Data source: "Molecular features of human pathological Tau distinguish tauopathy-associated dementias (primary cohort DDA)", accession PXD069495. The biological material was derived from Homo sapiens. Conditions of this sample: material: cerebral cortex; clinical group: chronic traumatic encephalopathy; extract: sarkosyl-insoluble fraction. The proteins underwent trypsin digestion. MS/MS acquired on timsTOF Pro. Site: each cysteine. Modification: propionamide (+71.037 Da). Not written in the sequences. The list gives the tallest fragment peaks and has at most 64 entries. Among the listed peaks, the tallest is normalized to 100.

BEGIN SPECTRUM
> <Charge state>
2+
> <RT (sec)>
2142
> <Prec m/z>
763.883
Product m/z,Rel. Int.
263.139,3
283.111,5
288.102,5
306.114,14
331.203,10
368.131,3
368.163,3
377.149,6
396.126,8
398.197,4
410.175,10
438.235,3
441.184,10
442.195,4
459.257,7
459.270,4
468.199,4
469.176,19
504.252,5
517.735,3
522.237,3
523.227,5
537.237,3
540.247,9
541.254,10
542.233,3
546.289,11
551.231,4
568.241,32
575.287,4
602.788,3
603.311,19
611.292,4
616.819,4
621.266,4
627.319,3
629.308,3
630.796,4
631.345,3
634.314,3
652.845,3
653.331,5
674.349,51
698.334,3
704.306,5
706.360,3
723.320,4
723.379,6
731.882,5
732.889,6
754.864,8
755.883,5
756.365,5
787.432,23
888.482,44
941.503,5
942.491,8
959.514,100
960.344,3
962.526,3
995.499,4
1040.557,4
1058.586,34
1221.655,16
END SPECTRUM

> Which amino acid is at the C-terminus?
Lysine, symbol K.

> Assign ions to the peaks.
459.26 y4, 546.29 y5, 603.31 y6, 674.35 y7, 787.43 y8, 888.48 y9, 959.51 y10, 1058.59 y11, 1221.66 y12, 306.11 b3, 469.18 b4, 568.24 b5, 941.50 y10-18, 942.49 y10-17, 288.10 b3-18, 575.29 b6-64, 621.27 b6-18, 441.18 a4, 540.25 a5, 731.88 precursor-64(2+), 263.14 int(YV), 368.13 int(GM(ox)Y), 410.18 int(M(ox)YV)

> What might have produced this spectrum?
TGM(ox)YVATLAGSQSPK (prob. 0.99)

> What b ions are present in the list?
b3, b4 and b5.

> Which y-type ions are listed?
y4, y5, y6, y7, y8, y9, y10, y11 and y12.

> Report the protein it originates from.
Sodium-dependent proline transporter (SLC6A7, Q99884), residues 588 to 602.

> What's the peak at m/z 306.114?
The signal at m/z 306.114 corresponds to b3, namely the first 3 residues (TGM), charge 1+.